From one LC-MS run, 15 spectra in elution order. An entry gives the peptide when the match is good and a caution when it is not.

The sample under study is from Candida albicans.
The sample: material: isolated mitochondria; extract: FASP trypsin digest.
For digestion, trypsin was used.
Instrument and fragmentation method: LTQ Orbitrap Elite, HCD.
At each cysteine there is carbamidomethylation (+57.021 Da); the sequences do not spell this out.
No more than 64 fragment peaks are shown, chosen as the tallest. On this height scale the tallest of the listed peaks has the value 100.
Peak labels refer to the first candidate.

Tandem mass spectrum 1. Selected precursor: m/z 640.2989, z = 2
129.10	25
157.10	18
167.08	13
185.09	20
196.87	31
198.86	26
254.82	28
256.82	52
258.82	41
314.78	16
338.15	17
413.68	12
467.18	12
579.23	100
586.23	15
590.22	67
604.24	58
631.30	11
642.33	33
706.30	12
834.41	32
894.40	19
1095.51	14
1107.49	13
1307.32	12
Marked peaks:
* 129.10 = y1-H2O
Best candidate: KQDEHFMSEK at M+1 - low, 60%

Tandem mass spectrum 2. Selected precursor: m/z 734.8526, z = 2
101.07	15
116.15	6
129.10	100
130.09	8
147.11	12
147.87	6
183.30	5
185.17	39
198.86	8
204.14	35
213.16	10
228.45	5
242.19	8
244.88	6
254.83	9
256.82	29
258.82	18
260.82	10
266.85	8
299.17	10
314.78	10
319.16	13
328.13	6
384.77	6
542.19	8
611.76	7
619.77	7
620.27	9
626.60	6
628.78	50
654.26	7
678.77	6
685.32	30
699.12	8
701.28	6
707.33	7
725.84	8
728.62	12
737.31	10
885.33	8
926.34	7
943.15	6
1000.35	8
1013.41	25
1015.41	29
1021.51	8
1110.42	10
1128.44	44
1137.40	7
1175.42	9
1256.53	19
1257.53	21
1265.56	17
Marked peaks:
* 147.11 = y1 +K
* 204.14 = y2 +G
* 319.16 = y3 +D
* 1013.41 = y9
* 1128.44 = y10 +D
* 1256.53 = y11 +K
* 628.78 = y11++
* 685.32 = y12++ +L
* 213.16 = b2 +VL
* 1265.56 = b11
* 129.10 = y1-H2O
* 130.09 = y1-NH3
* 1110.42 = y10-H2O
* 619.77 = y11-H2O++
* 620.27 = y11-NH3++
* 185.17 = a2
* 725.84 = parent-H2O++
* 242.19 = internal LK
* 101.07 = imm(Q)
* 1257.53 = y11 isotope
Best candidate: VLKDAENEQTDGK + a sodium ion in place of a proton (+21.982 Da) (site open) - high, 90%
Protein: Elf1p (ELF1, A0A1D8PTY4) | Residues: 457-469

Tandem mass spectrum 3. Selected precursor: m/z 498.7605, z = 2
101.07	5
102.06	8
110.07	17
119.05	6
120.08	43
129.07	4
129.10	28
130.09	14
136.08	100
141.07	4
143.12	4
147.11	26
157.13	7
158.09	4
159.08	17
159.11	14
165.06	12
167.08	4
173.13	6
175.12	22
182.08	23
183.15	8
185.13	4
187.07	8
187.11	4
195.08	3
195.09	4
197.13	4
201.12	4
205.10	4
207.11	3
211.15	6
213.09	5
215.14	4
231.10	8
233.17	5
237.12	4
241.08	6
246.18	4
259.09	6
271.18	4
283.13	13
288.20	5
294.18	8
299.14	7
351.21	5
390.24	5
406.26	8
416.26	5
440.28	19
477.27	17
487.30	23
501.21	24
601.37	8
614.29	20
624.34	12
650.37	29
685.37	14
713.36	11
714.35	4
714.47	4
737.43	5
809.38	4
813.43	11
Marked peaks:
* 147.11 = y1 +K
* 246.18 = y2 +V
* 390.24 = y4 +GS
* 477.27 = y5 +S
* 624.34 = y6 +F
* 737.43 = y7 +L
* 259.09 = b2 +EE
* 129.10 = y1-H2O
* 130.09 = y1-NH3
* 187.11 = y4-NH3++
* 241.08 = b2-H2O
* 102.06 = a1
* 231.10 = a2
* 120.08 = imm(F)
Best candidate: EELFSGSVK at M+1 - very high, 99%
Bond coverage: 6 of 8 | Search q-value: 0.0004 | Protein: Mitochondrial thiamine pyrophosphate carrier 1 (CAALFM_C304630WA, Q5ANI2) | Residues: 334-342 | Order not fixed by the main ion series: G6-S7

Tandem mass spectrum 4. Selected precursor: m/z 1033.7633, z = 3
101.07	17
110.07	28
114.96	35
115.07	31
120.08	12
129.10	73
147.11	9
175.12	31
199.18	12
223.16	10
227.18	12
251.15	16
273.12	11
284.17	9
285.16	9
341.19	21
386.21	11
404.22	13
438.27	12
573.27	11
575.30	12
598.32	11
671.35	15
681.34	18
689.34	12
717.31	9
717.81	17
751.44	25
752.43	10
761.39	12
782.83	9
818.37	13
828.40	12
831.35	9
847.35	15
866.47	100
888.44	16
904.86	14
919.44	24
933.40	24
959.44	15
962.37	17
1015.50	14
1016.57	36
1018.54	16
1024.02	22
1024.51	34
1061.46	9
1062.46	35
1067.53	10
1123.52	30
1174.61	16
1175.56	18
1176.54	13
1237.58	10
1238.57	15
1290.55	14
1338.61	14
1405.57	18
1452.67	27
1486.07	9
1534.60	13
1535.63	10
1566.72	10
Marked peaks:
* 147.11 = y1 +K
* 284.17 = y2 +H
* 341.19 = y3 +G
* 575.30 = y5 +SF
* 689.34 = y6 +N
* 818.37 = y7 +E
* 933.40 = y8 +D
* 1062.46 = y9 +E
* 1290.55 = y11 +DL
* 1405.57 = y12 +D
* 1534.60 = y13 +E
* 573.27 = b5
* 831.35 = b7 +EE
* 959.44 = b8 +K
* 717.31 = b12++
* 782.83 = b13++ +M
* 847.35 = b14++ +E
* 904.86 = b15++ +D
* 962.37 = b16++ +D
* 129.10 = y1-H2O
* 101.07 = imm(Q)
* 110.07 = imm(H)
* 120.08 = imm(F)
* 717.81 = b12++ isotope
Best candidate: KSNQDEEKTEEDMEDDLEDENSFGHK at M+1 - very high, 99%
Bond coverage: 16 of 25 | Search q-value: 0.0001 | Protein: Tricalbin (TCB1, A0A1D8PEY6) | Residues: 873-898 | Order not fixed by the main ion series: K1-D5, T9-D12, S22-F23

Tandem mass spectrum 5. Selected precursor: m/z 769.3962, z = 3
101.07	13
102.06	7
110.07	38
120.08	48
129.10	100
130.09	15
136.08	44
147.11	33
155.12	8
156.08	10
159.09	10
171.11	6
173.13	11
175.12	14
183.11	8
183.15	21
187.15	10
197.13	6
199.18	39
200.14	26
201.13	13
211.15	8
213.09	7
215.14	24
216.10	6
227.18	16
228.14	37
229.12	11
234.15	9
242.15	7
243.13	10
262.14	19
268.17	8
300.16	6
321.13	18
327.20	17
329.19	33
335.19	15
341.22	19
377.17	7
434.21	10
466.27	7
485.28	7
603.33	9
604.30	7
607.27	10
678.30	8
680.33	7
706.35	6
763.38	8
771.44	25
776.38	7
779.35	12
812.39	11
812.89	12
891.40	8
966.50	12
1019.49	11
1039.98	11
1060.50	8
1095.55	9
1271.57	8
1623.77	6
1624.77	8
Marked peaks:
* 147.11 = y1 +K
* 466.27 = y4 +ATF
* 603.33 = y5 +H
* 966.50 = y8 +SYL
* 1095.55 = y9 +E
* 706.35 = y12++ +STQ
* 1623.77 = y14 +PD
* 812.39 = y14++
* 227.18 = b2 +II
* 341.22 = b3 +N
* 129.10 = y1-H2O
* 130.09 = y1-NH3
* 199.18 = a2
* 763.38 = parent-NH3+++
* 101.07 = imm(Q)
* 102.06 = imm(E)
* 110.07 = imm(H)
* 120.08 = imm(F)
* 136.08 = imm(Y)
* 812.89 = y14++ isotope
* 1624.77 = y14 isotope
Best candidate: IININNPDSTQESYLHATFK at M+1 - high, 90%
Bond coverage: 9 of 19 | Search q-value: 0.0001 | Protein: MAP kinase kinase kinase (SSK2, A0A1D8PM87) | Residues: 331-350 | Order not fixed by the main ion series: I4-N6, P7-D8, S9-Q11, S13-L15, A17-F19

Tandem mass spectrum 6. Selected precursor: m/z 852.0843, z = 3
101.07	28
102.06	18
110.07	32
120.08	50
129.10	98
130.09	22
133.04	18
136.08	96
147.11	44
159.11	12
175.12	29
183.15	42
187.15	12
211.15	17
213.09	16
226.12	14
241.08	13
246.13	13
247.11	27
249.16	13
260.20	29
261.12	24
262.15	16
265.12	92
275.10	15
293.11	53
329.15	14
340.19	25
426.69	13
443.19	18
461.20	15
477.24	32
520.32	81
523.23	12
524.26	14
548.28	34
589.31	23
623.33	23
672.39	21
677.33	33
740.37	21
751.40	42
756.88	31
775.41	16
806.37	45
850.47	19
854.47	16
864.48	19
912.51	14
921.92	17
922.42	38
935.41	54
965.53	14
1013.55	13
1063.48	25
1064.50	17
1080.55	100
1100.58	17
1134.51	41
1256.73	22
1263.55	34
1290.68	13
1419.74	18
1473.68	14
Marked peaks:
* 175.12 = y1 +R
* 262.15 = y2 +S
* 477.24 = y4 +SQ
* 548.28 = y5 +A
* 677.33 = y6 +E
* 806.37 = y7 +E
* 935.41 = y8 +E
* 1063.48 = y9 +Q
* 1134.51 = y10 +A
* 1263.55 = y11 +E
* 1473.68 = y13 +PI
* 524.26 = b4
* 623.33 = b5 +V
* 751.40 = b6 +Q
* 864.48 = b7 +I
* 965.53 = b8 +T
* 1080.55 = b9 +D
* 589.31 = b10++ +P
* 1290.68 = b11 +I
* 1419.74 = b12 +E
* 523.23 = y9-H2O++
* 183.15 = internal PI-CO
* 211.15 = internal PI
* 213.09 = internal DP
* 329.15 = internal EAQ
* 340.19 = internal PIE
* 101.07 = imm(Q)
* 102.06 = imm(E)
* 120.08 = imm(F)
* 136.08 = imm(Y)
Best candidate: RFGYVQITDPIEAQEEEASQSR at M+1 - very high, 99%
Bond coverage: 17 of 21 | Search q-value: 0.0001 | Protein: Large ribosomal subunit protein bL27m (MRP7, A0A1D8PRG0) | Residues: 132-153 | Order not fixed by the main ion series: R1-Y4, S19-Q20

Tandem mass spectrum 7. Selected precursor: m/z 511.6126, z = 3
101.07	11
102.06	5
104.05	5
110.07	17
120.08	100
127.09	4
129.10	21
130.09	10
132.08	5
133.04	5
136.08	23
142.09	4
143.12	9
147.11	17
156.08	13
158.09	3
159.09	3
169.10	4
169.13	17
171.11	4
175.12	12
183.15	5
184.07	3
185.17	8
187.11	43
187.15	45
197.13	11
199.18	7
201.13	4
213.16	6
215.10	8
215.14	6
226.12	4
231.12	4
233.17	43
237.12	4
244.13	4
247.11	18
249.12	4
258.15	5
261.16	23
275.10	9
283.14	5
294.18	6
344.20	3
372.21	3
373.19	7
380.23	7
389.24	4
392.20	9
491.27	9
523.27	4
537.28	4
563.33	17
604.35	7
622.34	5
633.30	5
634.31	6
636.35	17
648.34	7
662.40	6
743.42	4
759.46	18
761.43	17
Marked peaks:
* 147.11 = y1 +K
* 261.16 = y2 +N
* 392.20 = y3 +M
* 491.27 = y4 +V
* 604.35 = y5 +I
* 215.10 = b2 +DV
* 129.10 = y1-H2O
* 130.09 = y1-NH3
* 622.34 = y13-NH3++
* 187.11 = a2
* 244.13 = a3
* 104.05 = imm(M)
Best candidate: DVGSGLGTAAVIVMNK at M+1 - high, 90%
Bond coverage: 6 of 15 | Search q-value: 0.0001 | Protein: NADH dehydrogenase [ubiquinone] flavoprotein 1, mitochondrial (NDH51, Q59TD5) | Residues: 346-361 | Order not fixed by the main ion series: D1-V2, G3-V11

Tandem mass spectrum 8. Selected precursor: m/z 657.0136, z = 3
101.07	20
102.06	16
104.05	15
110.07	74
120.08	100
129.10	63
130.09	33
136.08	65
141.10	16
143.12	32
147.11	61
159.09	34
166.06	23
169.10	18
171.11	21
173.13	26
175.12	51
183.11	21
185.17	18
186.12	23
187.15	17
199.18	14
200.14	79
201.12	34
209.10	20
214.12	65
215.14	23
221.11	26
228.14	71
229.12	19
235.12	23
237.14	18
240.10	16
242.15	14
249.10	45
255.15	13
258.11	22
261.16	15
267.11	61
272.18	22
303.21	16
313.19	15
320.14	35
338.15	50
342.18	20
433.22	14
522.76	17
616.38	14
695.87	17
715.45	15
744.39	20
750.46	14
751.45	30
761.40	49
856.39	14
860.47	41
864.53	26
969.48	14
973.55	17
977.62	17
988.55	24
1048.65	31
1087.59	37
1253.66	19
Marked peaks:
* 175.12 = y1 +R
* 522.76 = y9++
* 228.14 = b2 +NI
* 200.14 = a2
* 101.07 = imm(Q)
* 102.06 = imm(E)
* 104.05 = imm(M)
Best candidate: NILAGQVDIPPACEALMR at M+1 - very low, 35%

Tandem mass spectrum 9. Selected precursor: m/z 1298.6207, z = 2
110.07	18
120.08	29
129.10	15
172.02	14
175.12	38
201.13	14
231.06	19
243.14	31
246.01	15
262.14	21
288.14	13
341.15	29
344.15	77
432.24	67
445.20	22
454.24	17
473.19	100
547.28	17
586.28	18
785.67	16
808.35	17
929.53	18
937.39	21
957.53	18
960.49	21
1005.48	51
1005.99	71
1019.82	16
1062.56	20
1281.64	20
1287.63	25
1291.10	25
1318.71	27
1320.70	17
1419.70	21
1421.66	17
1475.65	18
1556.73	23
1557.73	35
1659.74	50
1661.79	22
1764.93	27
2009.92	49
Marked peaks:
* 262.14 = y2 +DK
* 432.24 = y4 +GI
* 547.28 = y5 +D
* 808.35 = y7 +CT
* 937.39 = y8 +E
* 1419.70 = y12
* 1556.73 = y13 +H
* 1005.48 = y17++
* 231.06 = b2 +DD
* 344.15 = b3 +L
* 473.19 = b4 +E
* 586.28 = b5 +I
* 129.10 = y1-H2O
* 341.15 = internal PEN
* 110.07 = imm(H)
* 1005.99 = y17++ isotope
* 1557.73 = y13 isotope
Best candidate: DDLEIPENIHQQLIECTDGIDK at M+1 - high, 90% or DDLEIPEN[Deamidated]IHQQLIECTDGIDK - very low, 5%
Bond coverage: 11 of 21 | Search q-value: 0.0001 | Protein: ATP-dependent RNA helicase MSS116, mitochondrial (MSS116, Q5APM7) | Residues: 307-328 | Order not fixed by the main ion series: P6-I9, Q11-I14, C16-T17, G19-I20, D21-K22

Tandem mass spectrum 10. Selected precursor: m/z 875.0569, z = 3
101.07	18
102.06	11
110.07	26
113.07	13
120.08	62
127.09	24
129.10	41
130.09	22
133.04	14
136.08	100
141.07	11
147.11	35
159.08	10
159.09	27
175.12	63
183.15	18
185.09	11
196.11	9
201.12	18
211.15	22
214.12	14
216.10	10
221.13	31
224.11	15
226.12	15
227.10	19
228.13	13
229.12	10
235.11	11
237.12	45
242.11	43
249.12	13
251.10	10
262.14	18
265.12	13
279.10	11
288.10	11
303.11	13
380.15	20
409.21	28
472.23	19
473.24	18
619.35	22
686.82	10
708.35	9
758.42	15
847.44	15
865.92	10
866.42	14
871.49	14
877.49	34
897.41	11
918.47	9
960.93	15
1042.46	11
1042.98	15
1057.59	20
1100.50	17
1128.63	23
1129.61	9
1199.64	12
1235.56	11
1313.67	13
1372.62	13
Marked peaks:
* 147.11 = y1 +K
* 262.14 = y2 +D
* 409.21 = y3 +F
* 619.35 = y5 +PL
* 847.44 = y7 +NN
* 1235.56 = y10 +DCL
* 1372.62 = y11 +H
* 686.82 = y11++
* 960.93 = y16++
* 1042.46 = y17++ +Y
* 159.08 = b2 +GT
* 129.10 = y1-H2O
* 130.09 = y1-NH3
* 141.07 = b2-H2O
* 242.11 = b3-H2O
* 216.10 = internal GAS
* 380.15 = internal TYD
* 473.24 = internal PLFD
* 110.07 = imm(H)
* 120.08 = imm(F)
* 133.04 = imm(C(cam))
* 136.08 = imm(Y)
* 159.09 = imm(W)
Best candidate: GTTYDYGASWFHDCLNNPLFDK at M+2 - high, 90%
Bond coverage: 10 of 21 | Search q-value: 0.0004 | Protein: Polyamine oxidase (CAALFM_C402040WA, Q5AMQ8) | Residues: 53-74 | Order not fixed by the main ion series: G1-T2, T3-D5, G7-F11, D13-L15, P18-L19

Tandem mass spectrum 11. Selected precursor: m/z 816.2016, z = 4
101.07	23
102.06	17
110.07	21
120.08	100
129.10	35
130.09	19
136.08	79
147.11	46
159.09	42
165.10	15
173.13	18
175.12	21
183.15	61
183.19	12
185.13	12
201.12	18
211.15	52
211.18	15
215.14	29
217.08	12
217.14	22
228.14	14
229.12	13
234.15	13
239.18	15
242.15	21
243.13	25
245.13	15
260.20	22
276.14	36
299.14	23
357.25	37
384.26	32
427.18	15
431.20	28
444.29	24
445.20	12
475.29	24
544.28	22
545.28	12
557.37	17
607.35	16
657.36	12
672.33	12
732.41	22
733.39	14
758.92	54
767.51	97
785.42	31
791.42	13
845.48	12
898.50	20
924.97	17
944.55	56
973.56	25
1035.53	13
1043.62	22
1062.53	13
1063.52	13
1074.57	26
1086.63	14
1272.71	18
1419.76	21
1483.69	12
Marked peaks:
* 147.11 = y1 +K
* 260.20 = y2 +L
* 357.25 = y3 +P
* 444.29 = y4 +S
* 557.37 = y5 +I
* 767.51 = y7 +PI
* 384.26 = y7++
* 243.13 = b2 +EI
* 785.42 = b7
* 898.50 = b8 +L
* 129.10 = y1-H2O
* 130.09 = y1-NH3
* 1035.53 = b10-NH3
* 102.06 = a1
* 215.14 = a2
* 228.14 = internal VGA
* 242.15 = internal AGL
* 101.07 = imm(Q)
* 110.07 = imm(H)
* 136.08 = imm(Y)
Best candidate: EILQTAELPGAGLVYHECTVGAALPIISPLK at M+1 - high, 90%
Bond coverage: 9 of 30 | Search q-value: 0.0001 | Protein: Homoserine dehydrogenase (HOM6, Q5AIA2) | Residues: 125-155 | Order not fixed by the main ion series: E1-I2, L3-E7, P9-L24, P25-I26

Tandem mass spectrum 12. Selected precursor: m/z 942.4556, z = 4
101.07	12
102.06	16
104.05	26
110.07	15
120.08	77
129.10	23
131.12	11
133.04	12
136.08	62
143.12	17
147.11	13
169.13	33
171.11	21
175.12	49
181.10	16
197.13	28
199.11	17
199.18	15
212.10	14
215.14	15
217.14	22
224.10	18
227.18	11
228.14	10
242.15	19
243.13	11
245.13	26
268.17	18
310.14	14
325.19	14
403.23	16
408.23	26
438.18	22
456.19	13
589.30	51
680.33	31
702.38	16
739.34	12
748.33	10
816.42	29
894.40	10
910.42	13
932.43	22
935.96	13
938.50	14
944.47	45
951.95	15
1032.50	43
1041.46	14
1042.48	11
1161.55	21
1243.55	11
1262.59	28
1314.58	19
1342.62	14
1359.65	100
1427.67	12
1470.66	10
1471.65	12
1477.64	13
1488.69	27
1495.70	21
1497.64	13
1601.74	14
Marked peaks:
* 175.12 = y1 +R
* 403.23 = y3 +LD
* 589.30 = y5 +GE
* 702.38 = y6 +L
* 816.42 = y7 +N
* 1032.50 = y9 +SE
* 1161.55 = y10 +E
* 1262.59 = y11 +T
* 1359.65 = y12 +P
* 680.33 = y12++
* 1488.69 = y13 +E
* 242.15 = b2 +LQ
* 932.43 = b8
* 1495.70 = b13
* 748.33 = b13++
* 910.42 = b17++
* 1342.62 = y12-NH3
* 1470.66 = y13-H2O
* 1471.65 = y13-NH3
* 1243.55 = b11-H2O
* 739.34 = b13-H2O++
* 951.95 = b18-H2O++
* 143.12 = internal VA-CO
* 169.13 = internal PV-CO
* 171.11 = internal VA
* 181.10 = internal PT-H2O
* 197.13 = internal PV
* 199.11 = internal PT
* 215.14 = internal TL
* 228.14 = internal NL
* 243.13 = internal IE
* 245.13 = internal FP
* 268.17 = internal PVA
* 325.19 = internal PVAG
* 101.07 = imm(Q)
* 102.06 = imm(E)
* 104.05 = imm(M)
* 110.07 = imm(H)
* 120.08 = imm(F)
* 136.08 = imm(Y)
Best candidate: LQDYGFHAPTMSFPVAGTLMIEPTESENLGELDR at M+1 - high, 90%
Bond coverage: 14 of 33 | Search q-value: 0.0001 | Protein: Glycine cleavage system P protein (FOB64_005914, A0A8H6F0P4) | Residues: 859-892 | Order not fixed by the main ion series: L1-Q2, D3-A8, P9-F13, P14-G17, T18-I21, S26-E27, G30-E31, L32-D33

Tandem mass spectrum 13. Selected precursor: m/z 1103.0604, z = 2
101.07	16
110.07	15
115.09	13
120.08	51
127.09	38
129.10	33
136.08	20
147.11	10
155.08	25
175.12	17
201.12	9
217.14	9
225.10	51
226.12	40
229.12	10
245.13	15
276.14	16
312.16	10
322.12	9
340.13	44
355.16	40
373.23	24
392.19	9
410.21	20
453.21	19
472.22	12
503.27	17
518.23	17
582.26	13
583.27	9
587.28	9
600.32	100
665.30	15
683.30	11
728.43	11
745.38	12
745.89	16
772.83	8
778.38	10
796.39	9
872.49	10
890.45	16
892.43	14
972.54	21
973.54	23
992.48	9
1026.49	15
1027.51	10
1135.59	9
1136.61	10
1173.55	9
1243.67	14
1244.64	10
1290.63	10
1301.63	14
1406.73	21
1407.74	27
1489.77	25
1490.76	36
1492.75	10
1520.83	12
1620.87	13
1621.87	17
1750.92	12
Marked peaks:
* 175.12 = y1 +R
* 872.49 = y7
* 1243.67 = y10 +EEI
* 1406.73 = y11 +Y
* 1620.87 = y13 +TL
* 225.10 = b2 +SH
* 340.13 = b3 +D
* 453.21 = b4 +L
* 582.26 = b5 +E
* 683.30 = b6 +T
* 796.39 = b7 +L
* 322.12 = b3-H2O
* 665.30 = b6-H2O
* 778.38 = b7-H2O
* 110.07 = imm(H)
* 136.08 = imm(Y)
* 1407.74 = y11 isotope
* 1621.87 = y13 isotope
Best candidate: SHDLETLYEEIENLVNKR at M+3 - very high, 99%
Bond coverage: 9 of 17 | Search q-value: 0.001 | Protein: Large ribosomal subunit protein mL50 (CAALFM_C112280CA, Q5A3N5) | Residues: 164-181 | Order not fixed by the main ion series: S1-H2, E9-I11, E12-K17

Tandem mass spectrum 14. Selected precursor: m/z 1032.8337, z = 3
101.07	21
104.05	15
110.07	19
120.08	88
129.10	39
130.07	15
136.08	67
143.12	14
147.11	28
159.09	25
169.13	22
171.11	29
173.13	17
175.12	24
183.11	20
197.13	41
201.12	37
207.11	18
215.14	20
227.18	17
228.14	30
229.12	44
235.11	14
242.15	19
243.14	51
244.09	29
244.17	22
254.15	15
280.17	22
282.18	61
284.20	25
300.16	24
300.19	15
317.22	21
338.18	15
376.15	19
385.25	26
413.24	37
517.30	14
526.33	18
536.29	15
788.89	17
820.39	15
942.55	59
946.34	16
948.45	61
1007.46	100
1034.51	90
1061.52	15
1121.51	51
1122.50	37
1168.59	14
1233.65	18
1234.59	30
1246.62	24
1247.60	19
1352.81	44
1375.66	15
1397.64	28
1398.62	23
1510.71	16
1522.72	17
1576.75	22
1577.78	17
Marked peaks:
* 175.12 = y1 +R
* 338.18 = y2 +Y
* 1007.46 = y8
* 1121.51 = y9 +N
* 1234.59 = y10 +I
* 1397.64 = y11 +Y
* 1510.71 = y12 +I
* 171.11 = b2 +GI
* 284.20 = b3 +I
* 413.24 = b4 +E
* 526.33 = b5 +L
* 143.12 = a2
* 385.25 = a4
* 376.15 = internal PYD
* 101.07 = imm(Q)
* 136.08 = imm(Y)
Best candidate: GIIELPYDYYDEIIYINPNNESQYR at M+2 - high, 90%
Bond coverage: 11 of 24 | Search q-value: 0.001 | Protein: Fe-S cluster assembly protein DRE2 (DRE2, Q5A218) | Residues: 66-90 | Order not fixed by the main ion series: G1-I2, P6-I13, P18-Q23

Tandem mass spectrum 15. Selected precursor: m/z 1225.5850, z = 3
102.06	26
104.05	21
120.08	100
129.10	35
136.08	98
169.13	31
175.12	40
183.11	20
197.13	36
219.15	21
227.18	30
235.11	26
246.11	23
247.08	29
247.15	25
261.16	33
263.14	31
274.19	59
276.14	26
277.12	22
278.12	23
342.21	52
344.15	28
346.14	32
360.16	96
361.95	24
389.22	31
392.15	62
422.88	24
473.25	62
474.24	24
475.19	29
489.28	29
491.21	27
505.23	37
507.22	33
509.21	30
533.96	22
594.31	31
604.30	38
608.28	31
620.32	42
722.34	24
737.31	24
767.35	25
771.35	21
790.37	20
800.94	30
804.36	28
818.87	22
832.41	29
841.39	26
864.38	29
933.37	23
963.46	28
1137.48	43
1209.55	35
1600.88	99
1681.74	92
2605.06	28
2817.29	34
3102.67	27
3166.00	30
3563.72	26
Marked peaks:
* 175.12 = y1 +R
* 274.19 = y2 +V
* 389.22 = y3 +D
* 804.36 = y7
* 933.37 = y8 +E
* 1137.48 = y10 +GF
* 1681.74 = y15
* 841.39 = y15++
* 247.15 = b2 +VF
* 474.24 = b5-H2O
* 219.15 = a2
* 246.11 = internal SAS
* 276.14 = internal AGF
* 342.21 = internal LID
* 344.15 = internal DEV
* 392.15 = internal FED
* 102.06 = imm(E)
* 120.08 = imm(F)
* 136.08 = imm(Y)
Best candidate: VFSASPELIDNSYIDEVLPVYNAGFEDANDDVR at M+1 - high, 85%
Bond coverage: 8 of 32 | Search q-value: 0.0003 | Protein: TOG domain-containing protein (CAALFM_C108110WA, A0A1D8PEA9) | Residues: 164-196 | Order not fixed by the main ion series: V1-F2, S3-L18, P19-A23, G24-F25, D27-D30